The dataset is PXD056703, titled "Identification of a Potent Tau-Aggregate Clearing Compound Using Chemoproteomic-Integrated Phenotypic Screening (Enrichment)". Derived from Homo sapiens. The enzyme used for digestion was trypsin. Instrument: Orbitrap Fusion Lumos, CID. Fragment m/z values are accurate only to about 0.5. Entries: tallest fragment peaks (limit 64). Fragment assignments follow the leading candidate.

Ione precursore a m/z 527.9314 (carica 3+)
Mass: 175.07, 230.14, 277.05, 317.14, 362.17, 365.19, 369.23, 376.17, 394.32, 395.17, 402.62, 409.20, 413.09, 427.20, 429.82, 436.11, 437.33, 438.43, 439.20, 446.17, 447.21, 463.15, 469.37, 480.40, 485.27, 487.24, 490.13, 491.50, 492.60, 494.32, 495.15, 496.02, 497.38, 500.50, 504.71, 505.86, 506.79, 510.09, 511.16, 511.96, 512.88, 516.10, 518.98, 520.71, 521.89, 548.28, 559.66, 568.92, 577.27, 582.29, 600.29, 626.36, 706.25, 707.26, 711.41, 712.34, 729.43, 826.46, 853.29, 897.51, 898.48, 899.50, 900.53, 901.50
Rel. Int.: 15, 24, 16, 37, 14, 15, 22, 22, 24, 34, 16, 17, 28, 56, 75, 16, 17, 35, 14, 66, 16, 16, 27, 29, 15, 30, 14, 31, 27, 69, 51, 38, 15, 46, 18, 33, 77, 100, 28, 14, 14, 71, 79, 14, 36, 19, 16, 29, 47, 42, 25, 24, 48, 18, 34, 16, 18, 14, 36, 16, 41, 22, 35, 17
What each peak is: 446.17 y4 | 427.20 y7++ | 706.25 y6 | 577.27 y5 | 582.29 b3-H2O | 317.14 y3 | 521.89 precursor-H2O+++ | 853.29 y7 | 711.41 b4-H2O | 491.50 y8++ | 487.24 b2 | 568.92 b7++ | 600.29 b3 | 548.28 y9++ | 707.26 y6 13C | 729.43 b4 | 447.21 y4 13C | 175.07 y1 | 365.19 b4++
Candidates:
#1 EK[TMT6plex]LEM[Oxidation]EMEAAR [firm]
Modified residues: a TMT 6/10/11-plex tag on K2 and oxidation on M5
Elemental formula: C62[13C]4H113N16[15N]O23S2
Precursor mass error: -1.1 ppm
Bond coverage: 8 of 10
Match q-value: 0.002
Protein: Non-POU domain-containing octamer-binding protein (NONO, Q15233)
Taxon: Homo sapiens
Observed mass: 1580.772 Da